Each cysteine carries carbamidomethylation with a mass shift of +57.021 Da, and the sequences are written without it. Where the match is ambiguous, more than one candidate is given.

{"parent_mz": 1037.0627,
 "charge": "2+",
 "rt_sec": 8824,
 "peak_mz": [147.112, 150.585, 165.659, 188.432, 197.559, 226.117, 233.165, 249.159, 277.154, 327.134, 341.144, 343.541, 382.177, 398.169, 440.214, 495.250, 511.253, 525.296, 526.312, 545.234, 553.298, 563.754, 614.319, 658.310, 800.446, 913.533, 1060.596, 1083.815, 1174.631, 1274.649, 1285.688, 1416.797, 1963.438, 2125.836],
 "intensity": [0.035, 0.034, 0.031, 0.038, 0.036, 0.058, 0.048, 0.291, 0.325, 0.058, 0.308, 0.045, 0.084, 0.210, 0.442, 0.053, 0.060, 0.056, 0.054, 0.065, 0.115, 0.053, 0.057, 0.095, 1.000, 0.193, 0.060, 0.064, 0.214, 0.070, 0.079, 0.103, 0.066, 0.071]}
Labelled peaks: y1 at 147.112, internal PQ at 226.117, a2 at 249.159, b2 at 277.154, internal YY at 327.134, internal PQD at 341.144, internal YAF at 382.177, internal YYA at 398.169, b3 at 440.214, b4 at 511.253, internal YYAF at 545.234, internal PQDVL at 553.298, b5 at 658.310, y7 at 800.446, y8 at 913.533, y9 at 1060.596, y10 at 1174.631, y11-NH3 at 1285.688
Proposed peptides:
1. IYYAFIQNFLPQDVLTK 90%
Calculated monoisotopic mass: 2072.0983 Da
Precursor error: +6.1 ppm
Explained intensity: 81%
Bond coverage: 9 of 16
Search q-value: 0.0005
Residues whose order the peaks leave open: I1-Y2, I6-Q7, P11-T16

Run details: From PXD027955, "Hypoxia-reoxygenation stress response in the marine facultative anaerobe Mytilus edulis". The sample comes from Mytilus edulis. Recorded for this sample: material: digestive gland mitochondria; extract: phosphoprotein enrichment; treatment: hypoxia-reoxygenation (10 min anoxia, 15 min reoxygenation). Peptides were generated by digestion with trypsin. The instrument in this experiment was Q Exactive.